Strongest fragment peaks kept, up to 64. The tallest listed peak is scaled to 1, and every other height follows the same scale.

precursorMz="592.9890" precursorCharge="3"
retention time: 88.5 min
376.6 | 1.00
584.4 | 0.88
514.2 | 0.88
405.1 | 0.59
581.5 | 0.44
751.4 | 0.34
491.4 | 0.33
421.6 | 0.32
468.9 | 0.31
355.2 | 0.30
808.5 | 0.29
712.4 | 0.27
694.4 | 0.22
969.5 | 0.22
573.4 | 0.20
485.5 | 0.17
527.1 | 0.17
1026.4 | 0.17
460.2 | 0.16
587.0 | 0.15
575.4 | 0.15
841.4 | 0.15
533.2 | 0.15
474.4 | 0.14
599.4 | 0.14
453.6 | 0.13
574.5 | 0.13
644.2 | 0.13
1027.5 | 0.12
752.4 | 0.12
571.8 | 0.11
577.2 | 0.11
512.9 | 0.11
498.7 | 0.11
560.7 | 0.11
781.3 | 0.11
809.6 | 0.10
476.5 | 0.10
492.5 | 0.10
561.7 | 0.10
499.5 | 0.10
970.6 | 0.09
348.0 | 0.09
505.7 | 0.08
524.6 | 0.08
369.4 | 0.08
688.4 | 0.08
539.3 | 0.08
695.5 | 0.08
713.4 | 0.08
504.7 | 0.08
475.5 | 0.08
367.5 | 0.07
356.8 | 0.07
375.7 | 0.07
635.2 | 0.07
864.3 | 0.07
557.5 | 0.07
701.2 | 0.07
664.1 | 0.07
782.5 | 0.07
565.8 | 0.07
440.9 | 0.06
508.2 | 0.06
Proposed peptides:
- (+229.16)-GPAGSIEQGPYDK(+229.16) (prob. 99%)
Error: -0.4 ppm
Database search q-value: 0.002
From protein: Chloride channel CLIC-like protein 1 (Clcc1, Q99LI2)
Location: 402-414
Protein's organism: Mus musculus
Measured neutral mass: 1775.945 Da
Order not shown by the fragments: G1-S5, P10-Y11, D12-K13
Assigned peaks:
376.6 | 1.00 y4++ or y1+
584.4 | 0.88 unknown
514.2 | 0.88 b9++
405.1 | 0.59 unknown
581.5 | 0.44 unknown
751.4 | 0.34 y4+
491.4 | 0.33 y2+
421.6 | 0.32 b7++
468.9 | 0.31 y6++
355.2 | 0.30 unknown
808.5 | 0.29 y5+
712.4 | 0.27 b6+
694.4 | 0.22 unknown
969.5 | 0.22 b8+
573.4 | 0.20 unknown
485.5 | 0.17 b8++
527.1 | 0.17 unknown
1026.4 | 0.17 b9+
460.2 | 0.16 unknown
587.0 | 0.15 prec-H2O+++
575.4 | 0.15 unknown
841.4 | 0.15 b7+
533.2 | 0.15 y7++
474.4 | 0.14 y2-NH3+
599.4 | 0.14 b5+
453.6 | 0.13 unknown
574.5 | 0.13 unknown
644.2 | 0.13 b11++
1027.5 | 0.12 b9+ iso1
752.4 | 0.12 y4+ iso1
571.8 | 0.11 unknown
577.2 | 0.11 unknown
512.9 | 0.11 unknown
498.7 | 0.11 unknown
560.7 | 0.11 unknown
781.3 | 0.11 unknown
809.6 | 0.10 y5+ iso1
476.5 | 0.10 b8-H2O++
492.5 | 0.10 y2+ iso1
561.7 | 0.10 unknown
499.5 | 0.10 unknown
970.6 | 0.09 b8+ iso1
348.0 | 0.09 unknown
505.7 | 0.08 unknown
524.6 | 0.08 unknown
369.4 | 0.08 unknown
688.4 | 0.08 unknown
539.3 | 0.08 unknown
695.5 | 0.08 unknown
713.4 | 0.08 b6+ iso1
504.7 | 0.08 b9-H2O++
475.5 | 0.08 unknown
367.5 | 0.07 unknown
356.8 | 0.07 b6++
375.7 | 0.07 unknown
635.2 | 0.07 unknown
864.3 | 0.07 unknown
557.5 | 0.07 unknown
701.2 | 0.07 unknown
664.1 | 0.07 unknown
782.5 | 0.07 unknown
565.8 | 0.07 unknown
440.9 | 0.06 unknown
508.2 | 0.06 unknown

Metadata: organism=Mus musculus. The sample: strain: C2C12; material: myoblast cells; treatment: APEX-galectin-1 proximity labeling; extract: streptavidin enrichment of biotinylated proteins. Digest: trypsin. MS instrument: Orbitrap Fusion | fragmentation: CID. MS2 resolution: low (0.5 m/z tolerance).